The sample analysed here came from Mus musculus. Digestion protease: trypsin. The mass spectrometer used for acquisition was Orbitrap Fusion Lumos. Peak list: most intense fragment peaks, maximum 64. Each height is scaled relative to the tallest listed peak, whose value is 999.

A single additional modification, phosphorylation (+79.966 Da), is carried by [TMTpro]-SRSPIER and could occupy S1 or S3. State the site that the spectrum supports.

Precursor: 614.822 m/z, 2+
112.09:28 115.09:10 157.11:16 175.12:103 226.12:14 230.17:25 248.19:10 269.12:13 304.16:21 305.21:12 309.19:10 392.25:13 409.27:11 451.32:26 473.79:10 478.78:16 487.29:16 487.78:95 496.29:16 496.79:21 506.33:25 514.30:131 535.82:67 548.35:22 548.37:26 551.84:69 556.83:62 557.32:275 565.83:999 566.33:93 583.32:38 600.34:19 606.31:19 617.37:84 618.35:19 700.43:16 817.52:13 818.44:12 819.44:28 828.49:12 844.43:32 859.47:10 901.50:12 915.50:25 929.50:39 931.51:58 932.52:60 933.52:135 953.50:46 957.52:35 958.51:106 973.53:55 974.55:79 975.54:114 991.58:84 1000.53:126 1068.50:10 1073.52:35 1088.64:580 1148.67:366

b1+ at 392.25 and b2+ at 548.35 can be explained by S3 but not by S1. [TMTpro]-SRS[Phospho]PIER, modified at S3.

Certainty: 98%
Explained peaks: {"112.09": "R-NH3 immonium", "157.11": "y1-H2O+", "175.12": "y1+", "304.16": "y2+", "305.21": "tag ion", "392.25": "b1+", "478.78": "b6-H3PO4++", "496.29": "y4-H2O+", "514.30": "y4+", "548.35": "b2+", "565.83": "precursor-H3PO4++", "583.32": "y5-H3PO4+", "606.31": "precursor-NH3++", "617.37": "b3-H3PO4+"}